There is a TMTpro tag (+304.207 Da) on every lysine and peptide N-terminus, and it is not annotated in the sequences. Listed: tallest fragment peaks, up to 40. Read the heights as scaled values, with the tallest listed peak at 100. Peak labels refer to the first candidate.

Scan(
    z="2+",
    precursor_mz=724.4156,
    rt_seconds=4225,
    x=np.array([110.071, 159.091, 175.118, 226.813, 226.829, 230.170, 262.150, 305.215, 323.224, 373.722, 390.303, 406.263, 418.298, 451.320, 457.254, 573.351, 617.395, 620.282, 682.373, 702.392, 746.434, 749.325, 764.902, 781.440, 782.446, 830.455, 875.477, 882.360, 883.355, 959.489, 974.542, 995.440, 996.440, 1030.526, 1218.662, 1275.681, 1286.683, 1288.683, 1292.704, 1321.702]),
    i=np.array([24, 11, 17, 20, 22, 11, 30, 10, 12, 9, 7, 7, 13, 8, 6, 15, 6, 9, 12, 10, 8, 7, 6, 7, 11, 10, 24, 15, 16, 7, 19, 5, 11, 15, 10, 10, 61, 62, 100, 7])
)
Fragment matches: y1 (175.118), y4 (573.351), y5 (702.392), y7 (959.489), y8 (1030.526), b1 (418.298), b3 (617.395), b4 (746.434), b5 (875.477), b6 (974.542), y3-NH3 (457.254), a1 (390.303), imm W (159.091), tag ion (305.215)
Peptide candidates: {"LAQEEVWIR": "99%"}
Modifications: only the fixed ones
Calculated mass: 1446.8156 Da
Precursor mass error: +0.8 ppm
Explained intensity: 25%
Bonds covered: 7 of 8
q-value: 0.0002

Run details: Peptides were produced with trypsin as the protease. MS used: Orbitrap Fusion Lumos.